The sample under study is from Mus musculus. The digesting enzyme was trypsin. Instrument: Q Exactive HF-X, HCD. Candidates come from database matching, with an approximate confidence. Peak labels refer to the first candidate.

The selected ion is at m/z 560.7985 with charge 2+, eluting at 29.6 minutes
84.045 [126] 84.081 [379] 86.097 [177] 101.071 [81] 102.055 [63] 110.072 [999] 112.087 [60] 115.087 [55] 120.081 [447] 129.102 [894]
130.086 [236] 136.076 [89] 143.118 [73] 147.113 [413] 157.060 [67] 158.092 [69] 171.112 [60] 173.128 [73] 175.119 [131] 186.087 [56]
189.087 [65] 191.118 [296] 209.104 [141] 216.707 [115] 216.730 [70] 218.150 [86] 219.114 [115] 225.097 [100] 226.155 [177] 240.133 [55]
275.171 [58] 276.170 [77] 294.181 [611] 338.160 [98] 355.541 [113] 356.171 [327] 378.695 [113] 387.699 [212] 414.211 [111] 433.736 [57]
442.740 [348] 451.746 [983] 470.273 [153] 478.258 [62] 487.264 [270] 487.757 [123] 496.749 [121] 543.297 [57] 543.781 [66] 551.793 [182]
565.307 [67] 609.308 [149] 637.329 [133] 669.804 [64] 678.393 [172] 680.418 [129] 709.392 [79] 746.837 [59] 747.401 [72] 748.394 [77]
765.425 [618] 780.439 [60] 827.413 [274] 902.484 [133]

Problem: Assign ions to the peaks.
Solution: 147.113 is y1, 294.181 is y2, 565.307 is y4, 678.393 is y5, 765.425 is y6, 902.484 is y7, 451.746 is y7 2+, 487.264 is y8 2+, 219.114 is b2, 356.171 is b3, 827.413 is b7, 414.211 is b7 2+, 129.102 is y1-H2O, 130.086 is y1-NH3, 276.170 is y2-H2O, 748.394 is y6-NH3, 442.740 is y7-H2O 2+, 478.258 is y8-H2O 2+, 338.160 is b3-H2O, 191.118 is a2, 551.793 is prec-H2O 2+, 209.104 is int(AH), 225.097 is int(HS), 84.081 is K-NH3 immonium, 86.097 is L/I immonium, 110.072 is H immonium, 112.087 is R-NH3 immonium, 120.081 is F immonium

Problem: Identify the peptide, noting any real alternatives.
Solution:
* FAHSLRDFK (99%)

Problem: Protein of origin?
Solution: Rho GTPase-activating protein 10 (Arhgap10, Q6Y5D8), residues 60 to 68.

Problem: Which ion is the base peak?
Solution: You are looking at H immonium at m/z 110.072, which corresponds to the immonium ion of histidine.